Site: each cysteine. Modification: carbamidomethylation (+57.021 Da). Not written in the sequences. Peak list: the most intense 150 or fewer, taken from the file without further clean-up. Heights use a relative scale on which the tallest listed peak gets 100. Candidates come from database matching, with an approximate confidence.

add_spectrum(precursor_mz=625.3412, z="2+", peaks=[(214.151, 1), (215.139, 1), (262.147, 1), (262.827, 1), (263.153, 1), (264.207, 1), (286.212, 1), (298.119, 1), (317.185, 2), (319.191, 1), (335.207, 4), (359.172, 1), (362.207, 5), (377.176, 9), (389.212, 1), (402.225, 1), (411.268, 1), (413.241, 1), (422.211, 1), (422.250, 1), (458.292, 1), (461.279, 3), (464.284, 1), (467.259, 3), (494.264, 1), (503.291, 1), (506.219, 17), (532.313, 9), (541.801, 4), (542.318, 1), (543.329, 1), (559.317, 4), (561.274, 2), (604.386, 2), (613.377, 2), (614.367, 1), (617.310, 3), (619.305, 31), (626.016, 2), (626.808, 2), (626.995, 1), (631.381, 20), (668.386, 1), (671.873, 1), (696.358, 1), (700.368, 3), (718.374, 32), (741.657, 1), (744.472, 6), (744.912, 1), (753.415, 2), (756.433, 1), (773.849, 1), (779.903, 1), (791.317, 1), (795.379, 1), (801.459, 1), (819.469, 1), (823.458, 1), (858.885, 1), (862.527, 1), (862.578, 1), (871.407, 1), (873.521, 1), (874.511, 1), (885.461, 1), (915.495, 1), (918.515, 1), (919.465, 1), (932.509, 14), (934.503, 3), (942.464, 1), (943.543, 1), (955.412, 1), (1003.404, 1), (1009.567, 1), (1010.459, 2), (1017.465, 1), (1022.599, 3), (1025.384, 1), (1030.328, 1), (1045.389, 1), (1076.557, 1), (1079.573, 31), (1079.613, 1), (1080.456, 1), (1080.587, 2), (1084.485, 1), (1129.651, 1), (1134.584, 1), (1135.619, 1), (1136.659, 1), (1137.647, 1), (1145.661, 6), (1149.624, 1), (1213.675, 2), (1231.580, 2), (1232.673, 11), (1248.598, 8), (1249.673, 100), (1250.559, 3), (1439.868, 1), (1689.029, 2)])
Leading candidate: GLFK(hib)VLEDSR
Probability correct: 90%
Other candidates: nothing close
PTMs: hydroxyisobutyrylation on K4
Chemical formula: C56H92N14O18
Mass error: -2.8 ppm
Intensity explained: 68%
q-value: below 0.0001
From protein: Coiled-coil domain-containing protein 134 (Ccdc134, Q8C7V8)
Location: 72-81
Species: Mus musculus
Measured neutral mass: 1248.668 Da
Residues the ladder does not order: G1-L2, S9-R10
Peak annotations: 262.147 [y2] | 359.172 [y3-H2O] | 362.207 [int(FK(hib))] | 377.176 [y3] | 461.279 [int(FK(hib)V)] | 506.219 [y4] | 532.313 [b4] | 613.377 [b5-H2O] | 619.305 [y5] | 631.381 [b5] | 700.368 [y6-H2O] | 718.374 [y6] | 744.472 [b6] | 932.509 [y7] | 1079.573 [y8] | 1249.673 [prec]

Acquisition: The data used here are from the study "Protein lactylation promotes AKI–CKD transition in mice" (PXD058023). Source species: Mus musculus. The sample: material: kidney. Peptides were generated by digestion with trypsin. What were the spectra measured on? timsTOF Pro. The software merged each recognised isotope cluster into one peak at charge 1.